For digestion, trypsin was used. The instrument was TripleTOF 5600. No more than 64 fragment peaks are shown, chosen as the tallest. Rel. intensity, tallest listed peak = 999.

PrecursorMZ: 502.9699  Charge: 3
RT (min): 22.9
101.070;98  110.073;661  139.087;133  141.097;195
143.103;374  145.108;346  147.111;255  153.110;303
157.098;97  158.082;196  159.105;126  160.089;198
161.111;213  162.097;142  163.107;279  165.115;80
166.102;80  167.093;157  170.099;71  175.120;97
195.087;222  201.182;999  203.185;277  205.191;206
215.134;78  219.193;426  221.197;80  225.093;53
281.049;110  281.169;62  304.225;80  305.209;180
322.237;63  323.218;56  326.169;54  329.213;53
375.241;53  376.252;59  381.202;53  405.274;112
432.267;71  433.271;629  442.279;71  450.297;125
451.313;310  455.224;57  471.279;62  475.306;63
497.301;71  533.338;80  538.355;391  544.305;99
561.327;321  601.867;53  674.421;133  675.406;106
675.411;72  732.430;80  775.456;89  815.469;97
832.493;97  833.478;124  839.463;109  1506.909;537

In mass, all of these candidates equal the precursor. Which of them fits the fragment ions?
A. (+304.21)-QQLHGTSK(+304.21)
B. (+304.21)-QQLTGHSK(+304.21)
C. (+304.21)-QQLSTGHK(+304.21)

B; (+304.21)-QQLTGHSK(+304.21).

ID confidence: 90%
Ion assignments:
- y(1), 451.313
- y(2), 538.355
- y(3), 675.411
- y(4), 732.430
- y(5), 833.478
- b(1), 433.271
- b(2), 561.327
- b(3), 674.421
- b(4), 775.456
- b(5), 832.493
- b(2)-NH3, 544.305
- b(5)-NH3, 815.469
- a(1), 405.274
- a(2), 533.338
- imm(Q), 101.070
- imm(H), 110.073